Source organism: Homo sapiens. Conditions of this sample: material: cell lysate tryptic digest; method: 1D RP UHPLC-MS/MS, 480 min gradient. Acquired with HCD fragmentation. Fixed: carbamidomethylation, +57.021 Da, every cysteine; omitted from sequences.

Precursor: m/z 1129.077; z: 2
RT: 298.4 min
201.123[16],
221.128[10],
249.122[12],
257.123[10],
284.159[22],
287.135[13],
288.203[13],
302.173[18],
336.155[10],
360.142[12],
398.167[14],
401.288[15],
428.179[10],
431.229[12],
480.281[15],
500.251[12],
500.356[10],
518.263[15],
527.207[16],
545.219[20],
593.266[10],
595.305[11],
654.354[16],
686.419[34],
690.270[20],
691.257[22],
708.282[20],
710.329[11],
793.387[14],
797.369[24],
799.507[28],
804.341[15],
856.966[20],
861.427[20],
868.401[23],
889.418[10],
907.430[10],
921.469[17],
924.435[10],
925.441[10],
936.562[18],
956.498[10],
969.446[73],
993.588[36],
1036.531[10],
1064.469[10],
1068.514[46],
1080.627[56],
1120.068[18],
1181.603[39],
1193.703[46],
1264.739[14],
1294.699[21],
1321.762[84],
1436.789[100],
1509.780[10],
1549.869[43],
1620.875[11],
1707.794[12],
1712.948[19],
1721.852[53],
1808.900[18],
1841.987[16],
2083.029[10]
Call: ANTEEYIDGALSGHLGEVLIR, probability 99%
Mods: none | Molecular formula: C98H157N27O34 | Protein match: Small nuclear ribonucleoprotein F (SNRPF, P62306) | Protein positions: 45-65 | Protein's organism: Homo sapiens | Residues whose order the peaks leave open: A1-N2, G16-E17
Interpreted peaks:
- 201.123: int(LS)
- 287.135: b3
- 288.203: y2
- 360.142: int(TEE)
- 398.167: b4-H2O
- 401.288: y3
- 500.356: y4
- 527.207: b5-H2O
- 545.219: b5
- 686.419: y6
- 690.270: b6-H2O
- 691.257: b6-NH3
- 708.282: b6
- 799.507: y7
- 804.341: b7-NH3
- 856.966: y16²⁺
- 936.562: y8
- 993.588: y9
- 1036.531: y19²⁺
- 1064.469: b10
- 1080.627: y10
- 1120.068: parent-H2O²⁺
- 1193.703: y11
- 1264.739: y12
- 1321.762: y13
- 1436.789: y14
- 1549.869: y15
- 1712.948: y16
- 1841.987: y17
- 2083.029: b20